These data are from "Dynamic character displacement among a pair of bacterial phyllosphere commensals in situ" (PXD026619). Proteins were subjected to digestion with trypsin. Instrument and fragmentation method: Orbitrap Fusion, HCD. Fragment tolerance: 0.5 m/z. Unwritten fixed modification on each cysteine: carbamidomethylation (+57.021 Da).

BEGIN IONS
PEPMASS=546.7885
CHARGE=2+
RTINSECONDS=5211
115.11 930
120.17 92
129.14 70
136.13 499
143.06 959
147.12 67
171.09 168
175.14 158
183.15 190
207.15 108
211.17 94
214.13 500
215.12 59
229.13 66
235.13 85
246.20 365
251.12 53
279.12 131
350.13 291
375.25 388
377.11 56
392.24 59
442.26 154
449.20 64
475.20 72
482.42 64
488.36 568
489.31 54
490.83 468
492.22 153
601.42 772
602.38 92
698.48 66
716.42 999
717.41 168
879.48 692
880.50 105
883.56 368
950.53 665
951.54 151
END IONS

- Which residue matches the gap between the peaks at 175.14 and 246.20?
  The peaks are 71.06 apart, matching alanine (A) with residue mass 71.04.

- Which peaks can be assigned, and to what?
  {"y1": 175.14, "y2": 246.20, "y3": 375.25, "y4": 488.36, "y5": 601.42, "y6": 716.42, "y7": 879.48, "y8": 950.53, "b1": 143.06, "b2": 214.13, "b3": 377.11, "b4": 492.22, "y2-NH3": 229.13, "y6-H2O": 698.48, "b4-NH3": 475.20, "a1": 115.11, "imm Y": 136.13, "y4 13C": 489.31, "y5 13C": 602.38, "y6 13C": 717.41, "y7 13C": 880.50, "y8 13C": 951.54}

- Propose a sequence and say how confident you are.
  [+43.0058]-VAYDLIEAR
Match confidence: 0.90
Other contenders: none